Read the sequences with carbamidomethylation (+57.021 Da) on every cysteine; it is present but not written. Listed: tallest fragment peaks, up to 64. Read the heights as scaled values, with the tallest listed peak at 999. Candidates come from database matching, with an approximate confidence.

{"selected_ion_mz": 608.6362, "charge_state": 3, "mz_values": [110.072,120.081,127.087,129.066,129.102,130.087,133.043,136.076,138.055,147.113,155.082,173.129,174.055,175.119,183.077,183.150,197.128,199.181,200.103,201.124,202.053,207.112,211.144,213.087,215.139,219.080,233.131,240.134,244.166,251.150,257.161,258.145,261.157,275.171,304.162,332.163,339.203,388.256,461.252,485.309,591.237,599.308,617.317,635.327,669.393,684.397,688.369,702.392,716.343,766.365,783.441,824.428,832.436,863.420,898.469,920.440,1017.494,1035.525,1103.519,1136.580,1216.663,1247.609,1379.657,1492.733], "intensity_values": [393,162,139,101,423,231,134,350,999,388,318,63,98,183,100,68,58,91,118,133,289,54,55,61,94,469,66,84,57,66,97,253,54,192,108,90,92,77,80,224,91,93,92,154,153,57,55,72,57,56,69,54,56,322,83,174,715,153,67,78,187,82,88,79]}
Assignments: 147.113 (y1 +K), 275.171 (y2 +Q), 388.256 (y3 +L), 485.309 (y4 +P), 669.393 (y6 +PS), 783.441 (y7 +N), 898.469 (y8 +D), 1035.525 (y9 +H), 1136.580 (y10 +T), 1379.657 (y12 +DQ), 1492.733 (y13 +L), 219.080 (b2 +AM[+15.9949]), 332.163 (b3 +L), 129.102 (y1-H2O), 130.087 (y1-NH3), 257.161 (y2-H2O), 258.145 (y2-NH3), 1247.609 (y11-NH3), 155.082 (b2-CH4SO), 766.365 (b14-H2O++), 339.203 (internal-PLQ), 110.072 (imm H)
Leading candidate: AM[+15.9949]LLDQTHDNPSPLQK
Confidence in the match: secure
Close rivals: none found
Elemental formula: C77H126N22O27S | Calculated monoisotopic mass: 1822.8883 Da | Error: -0.9 ppm | Share of listed intensity explained: 40% | Measured neutral mass: 1822.887 Da | Peptide ends: one end was not made by the enzyme

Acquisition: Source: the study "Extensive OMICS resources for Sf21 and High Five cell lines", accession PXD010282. Species listed for the study: Spodoptera frugiperda and Trichoplusia ni. Sample details: strain: Sf21; material: cells; extract: tryptic peptides, high pH reversed-phase prefractionated; method: MaxQuant Andromeda peak list, HCD FTMS. Proteolysis was carried out with trypsin. These are deconvoluted peaks, so an ion of higher charge, the precursor included, can appear at its 1+ m/z.